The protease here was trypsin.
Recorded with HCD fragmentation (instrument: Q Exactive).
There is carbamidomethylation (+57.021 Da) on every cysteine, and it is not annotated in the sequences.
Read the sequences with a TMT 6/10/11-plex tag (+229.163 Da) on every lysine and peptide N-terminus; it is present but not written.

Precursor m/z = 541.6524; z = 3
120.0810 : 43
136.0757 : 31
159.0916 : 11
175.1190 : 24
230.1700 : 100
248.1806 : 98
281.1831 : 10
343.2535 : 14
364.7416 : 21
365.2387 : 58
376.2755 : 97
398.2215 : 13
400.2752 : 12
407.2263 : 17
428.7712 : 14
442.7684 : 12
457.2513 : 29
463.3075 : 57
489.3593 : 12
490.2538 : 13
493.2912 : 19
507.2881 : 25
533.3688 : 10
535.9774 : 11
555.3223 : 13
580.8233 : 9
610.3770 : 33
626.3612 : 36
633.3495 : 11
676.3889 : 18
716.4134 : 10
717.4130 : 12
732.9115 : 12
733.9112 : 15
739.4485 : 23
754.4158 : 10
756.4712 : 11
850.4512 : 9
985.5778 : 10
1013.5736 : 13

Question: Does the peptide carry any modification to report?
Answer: No, nothing to report.

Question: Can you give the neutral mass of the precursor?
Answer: M = (m/z − 1.00728) × 3 = 1621.935 Da.

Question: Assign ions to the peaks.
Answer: y1 at 376.2755, y2 at 463.3075, y3 at 610.3770, b4 at 756.4712, b5^2 at 442.7684, b6 at 1013.5736, b6^2 at 507.2881, b7^2 at 580.8233, y5-NH3 at 850.4512, b2-NH3 at 555.3223, b3-NH3 at 626.3612, b4-NH3 at 739.4485, a6 at 985.5778, prec-NH3^3 at 535.9774, imm F at 120.0810, imm W at 159.0916, intact tag at 230.1700

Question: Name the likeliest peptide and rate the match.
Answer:
  RWALQEFSK [99%]